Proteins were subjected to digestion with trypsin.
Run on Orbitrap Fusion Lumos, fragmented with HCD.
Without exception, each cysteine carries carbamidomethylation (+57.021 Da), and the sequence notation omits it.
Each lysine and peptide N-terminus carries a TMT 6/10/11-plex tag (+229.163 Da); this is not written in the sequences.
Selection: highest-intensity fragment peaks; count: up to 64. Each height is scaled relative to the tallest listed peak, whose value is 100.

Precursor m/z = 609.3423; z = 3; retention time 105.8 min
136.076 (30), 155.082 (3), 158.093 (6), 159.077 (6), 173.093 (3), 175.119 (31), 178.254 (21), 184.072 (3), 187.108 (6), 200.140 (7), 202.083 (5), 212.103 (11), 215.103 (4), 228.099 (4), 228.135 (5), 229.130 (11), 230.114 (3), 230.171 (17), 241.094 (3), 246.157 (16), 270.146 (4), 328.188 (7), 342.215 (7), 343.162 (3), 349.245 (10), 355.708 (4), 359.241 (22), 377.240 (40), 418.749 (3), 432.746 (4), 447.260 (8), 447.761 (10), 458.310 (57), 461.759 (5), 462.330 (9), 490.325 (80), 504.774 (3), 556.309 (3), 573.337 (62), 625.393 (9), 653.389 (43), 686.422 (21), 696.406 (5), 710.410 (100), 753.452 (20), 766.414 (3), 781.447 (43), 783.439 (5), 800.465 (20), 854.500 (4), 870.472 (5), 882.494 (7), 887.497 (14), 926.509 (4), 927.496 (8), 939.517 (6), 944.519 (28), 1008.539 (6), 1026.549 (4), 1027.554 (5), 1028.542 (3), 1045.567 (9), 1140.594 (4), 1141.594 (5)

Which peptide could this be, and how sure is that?
FLYGATGSNLDVLAR
Conf.: 0.99

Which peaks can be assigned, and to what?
[(175.119, "y1 +R"), (246.157, "y2 +A"), (359.241, "y3 +L"), (458.310, "y4 +V"), (573.337, "y5 +D"), (686.422, "y6 +L"), (800.465, "y7 +N"), (887.497, "y8 +S"), (944.519, "y9 +G"), (1045.567, "y10 +T"), (377.240, "b1 +F"), (490.325, "b2 +L"), (653.389, "b3 +Y"), (710.410, "b4 +G"), (781.447, "b5 +A"), (882.494, "b6 +T"), (939.517, "b7 +G"), (1026.549, "b8 +S"), (1140.594, "b9 +N"), (158.093, "y1-NH3"), (229.130, "y2-NH3"), (342.215, "y3-NH3"), (556.309, "y5-NH3"), (783.439, "y7-NH3"), (870.472, "y8-NH3"), (926.509, "y9-H2O"), (927.496, "y9-NH3"), (1027.554, "y10-H2O"), (1028.542, "y10-NH3"), (1008.539, "b8-H2O"), (349.245, "a1"), (462.330, "a2"), (625.393, "a3"), (753.452, "a5"), (854.500, "a6"), (155.082, "internal AT-H2O"), (159.077, "internal TG"), (173.093, "internal AT"), (184.072, "internal SN-H2O"), (187.108, "internal DV-CO"), (200.140, "internal NL-CO"), (202.083, "internal SN"), (212.103, "internal GAT-H2O"), (215.103, "internal DV"), (228.135, "internal NL"), (230.114, "internal GAT"), (328.188, "internal LDV"), (343.162, "internal NLD"), (136.076, "imm(Y)"), (230.171, "cleaved tag"), (1141.594, "b9 13C")]

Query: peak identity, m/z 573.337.
m/z 573.337, ion y5, the last 5 residues (DVLAR), charge 1+.

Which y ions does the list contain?
y1, y2, y3, y4, y5, y6, y7, y8, y9 and y10.

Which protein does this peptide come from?
Peptidase M24 (Dhaf_4587, B8FWU0), residues 439 to 453.